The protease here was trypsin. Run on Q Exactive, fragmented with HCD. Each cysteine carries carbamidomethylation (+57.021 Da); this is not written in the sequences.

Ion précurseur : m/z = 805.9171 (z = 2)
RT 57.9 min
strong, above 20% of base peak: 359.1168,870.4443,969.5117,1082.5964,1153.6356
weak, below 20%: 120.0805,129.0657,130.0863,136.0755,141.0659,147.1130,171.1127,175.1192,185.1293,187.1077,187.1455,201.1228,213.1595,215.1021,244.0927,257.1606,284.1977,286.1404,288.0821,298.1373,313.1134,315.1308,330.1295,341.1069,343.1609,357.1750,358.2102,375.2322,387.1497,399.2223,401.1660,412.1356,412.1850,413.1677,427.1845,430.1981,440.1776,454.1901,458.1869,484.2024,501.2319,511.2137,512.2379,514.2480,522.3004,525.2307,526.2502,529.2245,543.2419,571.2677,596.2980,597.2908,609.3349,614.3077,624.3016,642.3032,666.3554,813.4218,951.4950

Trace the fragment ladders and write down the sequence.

Precursor: m/z 805.9171; charge: 2+; neutral mass: 1609.820 Da.

From a start of water plus a proton (19.018), the y ions read from the C-terminal end:
y1 175.1192: +156.1014 = R
y3 375.2322: +200.1130 = tentatively L/I + S, or T + V, order unknown
y4 522.3004: +147.0682 = F
y5 609.3349: +87.0345 = S
y6 666.3554: +57.0205 = G
y7 813.4218: +147.0664 = F
y8 870.4443: +57.0225 = G
y9 969.5117: +99.0674 = V
y10 1082.5964: +113.0847 = L/I
y11 1153.6356: +71.0392 = A
Subtracting the last y ion from MH+: 457.19 = an unresolved gap

b ladder, starting at 1.007 for a proton, read from the N-terminus:
b? 129.0657: +128.0584 = tentatively Q, or A + G, order unknown
b? 244.0927: +115.0270 = D
b? 359.1168: +115.0241 = D
b? 458.1869: +99.0701 = V
b? 529.2245: +71.0376 = A
b? 642.3032: +113.0787 = L/I

These singly charged ions give only part of the sequence: <128.0584>DDVALVGFGSF<200.1130>R. L = Leu or Ile.

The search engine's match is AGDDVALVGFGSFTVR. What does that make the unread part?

The gap of 128.0584 is AG, calculated 128.059.
The gap of 200.1130 is TV, calculated 200.116.
Peptide mass: 1609.810 Da (calculated).

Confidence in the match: confident
Peak identities: 120.0805 (immonium F), 129.0657 (b(2)), 171.1127 (int. VA), 175.1192 (y(1)), 185.1293 (int. AL), 187.1077 (int. DV-CO), 201.1228 (int. TV), 213.1595 (int. LV), 215.1021 (int. DV), 244.0927 (b(3)), 257.1606 (y(2)-NH3), 284.1977 (int. VAL), 286.1404 (int. DVA), 288.0821 (int. GDD), 330.1295 (int. DDV), 341.1069 (b(4)-H2O), 358.2102 (y(3)-NH3), 359.1168 (b(4)), 375.2322 (y(3)), 387.1497 (int. GDDV), 399.2223 (int. DVAL), 401.1660 (int. DDVA), 440.1776 (b(5)-H2O), 458.1869 (b(5)), 501.2319 (a(6)), 511.2137 (b(6)-H2O), 522.3004 (y(4)), 529.2245 (b(6)), 609.3349 (y(5)), 624.3016 (b(7)-H2O), 642.3032 (b(7)), 666.3554 (y(6)), 813.4218 (y(7)), 870.4443 (y(8)), 951.4950 (y(9)-H2O), 969.5117 (y(9)), 1082.5964 (y(10)), 1153.6356 (y(11))